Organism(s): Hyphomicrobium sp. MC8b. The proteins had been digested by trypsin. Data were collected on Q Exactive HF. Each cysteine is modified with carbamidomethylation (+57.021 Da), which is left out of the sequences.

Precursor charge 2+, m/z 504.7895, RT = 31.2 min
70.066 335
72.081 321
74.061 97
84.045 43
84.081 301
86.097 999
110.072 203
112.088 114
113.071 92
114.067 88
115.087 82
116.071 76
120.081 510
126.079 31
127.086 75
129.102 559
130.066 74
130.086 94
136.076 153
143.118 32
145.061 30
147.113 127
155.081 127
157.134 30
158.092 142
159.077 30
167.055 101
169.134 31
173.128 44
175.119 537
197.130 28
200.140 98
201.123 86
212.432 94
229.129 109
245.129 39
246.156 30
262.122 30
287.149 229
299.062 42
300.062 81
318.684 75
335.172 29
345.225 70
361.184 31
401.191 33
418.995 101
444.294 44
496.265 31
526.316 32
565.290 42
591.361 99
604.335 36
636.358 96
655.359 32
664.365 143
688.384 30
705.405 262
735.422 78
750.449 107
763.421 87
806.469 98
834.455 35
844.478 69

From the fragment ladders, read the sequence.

Given a precursor m/z of 504.7895 and a charge of 2+, the neutral mass equals 1007.564 Da.

Series: y; read from: C-terminus; start: water plus a proton (19.018):
y1 175.119: +156.101 = R
y2 246.156: +71.037 = A
y3 345.225: +99.069 = V
y4 444.294: +99.069 = V
y5 591.361: +147.067 = F
y6 705.405: +114.044 = N
The last y ion falls 303.17 short of MH+, which corresponds to a gap, perhaps F + R

The b-ion series, read from the N-terminus, with a start of 1.007 (one proton):
b? 565.290: +564.283 = an unread stretch
b? 763.421: +198.131 = perhaps V + V
b? 834.455: +71.034 = A
Spacing between the final b ion and MH+ minus water: 156.11 = R

Partial sequence: [gap 303.17]NFVVAR.

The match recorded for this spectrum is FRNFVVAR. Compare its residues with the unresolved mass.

Gap 303.17 -> FR (303.170)
Calculated mass 1007.566 Da; observed 1007.564 Da.

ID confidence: 0.99
Assignments: 175.119 [y1], 246.156 [y2], 345.225 [y3], 444.294 [y4], 591.361 [y5], 705.405 [y6], 565.290 [b4], 763.421 [b6], 834.455 [b7], 158.092 [y1-NH3], 229.129 [y2-NH3], 688.384 [y6-NH3], 844.478 [y7-NH3], 287.149 [b2-NH3], 401.191 [b3-NH3], 806.469 [a7], 72.081 [imm V], 112.088 [imm R-NH3], 120.081 [imm F]